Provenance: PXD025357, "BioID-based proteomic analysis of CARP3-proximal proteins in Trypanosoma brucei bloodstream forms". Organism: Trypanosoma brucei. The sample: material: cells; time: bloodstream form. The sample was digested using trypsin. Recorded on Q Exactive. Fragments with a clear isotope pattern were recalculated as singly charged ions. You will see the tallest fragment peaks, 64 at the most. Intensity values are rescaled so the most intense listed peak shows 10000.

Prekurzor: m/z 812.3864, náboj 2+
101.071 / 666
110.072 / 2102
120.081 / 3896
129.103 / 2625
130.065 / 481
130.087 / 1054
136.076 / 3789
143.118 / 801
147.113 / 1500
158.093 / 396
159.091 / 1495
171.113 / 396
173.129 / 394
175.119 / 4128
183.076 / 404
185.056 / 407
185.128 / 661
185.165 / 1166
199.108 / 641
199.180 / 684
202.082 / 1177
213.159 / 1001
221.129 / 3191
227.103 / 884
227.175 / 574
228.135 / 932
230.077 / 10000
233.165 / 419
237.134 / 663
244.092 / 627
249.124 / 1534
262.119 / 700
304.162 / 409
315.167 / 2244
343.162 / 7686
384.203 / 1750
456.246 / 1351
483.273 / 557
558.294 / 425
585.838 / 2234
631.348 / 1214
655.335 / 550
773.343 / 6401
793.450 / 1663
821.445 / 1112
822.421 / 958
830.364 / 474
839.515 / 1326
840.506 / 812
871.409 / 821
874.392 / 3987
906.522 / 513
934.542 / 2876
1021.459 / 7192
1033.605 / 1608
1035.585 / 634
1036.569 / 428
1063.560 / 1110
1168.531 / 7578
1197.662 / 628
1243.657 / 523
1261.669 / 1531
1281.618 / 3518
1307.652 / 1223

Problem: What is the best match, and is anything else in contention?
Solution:
1. DNILFFTPENEER	0.99

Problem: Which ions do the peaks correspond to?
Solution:
y1	175.119
y2	304.162
y6	773.343
y7	874.392
y8	1021.459
y9	1168.531
y10	1281.618
b2	230.077
b3	343.162
b4	456.246
y1-NH3	158.093
a2	202.082
a3	315.167
int TP-CO	171.113
int TP	199.108
int IL-CO	199.180
int FT-CO	221.129
int PE	227.103
int IL	227.175
int NI	228.135
int EN	244.092
int FT	249.124
imm(F)	120.081

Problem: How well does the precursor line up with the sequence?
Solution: m/z calculated: 812.3861. Resulting error: +0.4 ppm.

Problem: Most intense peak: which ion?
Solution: Assignment for m/z 230.077: b2, i.e. the first 2 residues (DN), charge 1+.

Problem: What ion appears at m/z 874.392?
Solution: m/z 874.392, ion y7, the last 7 residues (TPENEER), charge 1+.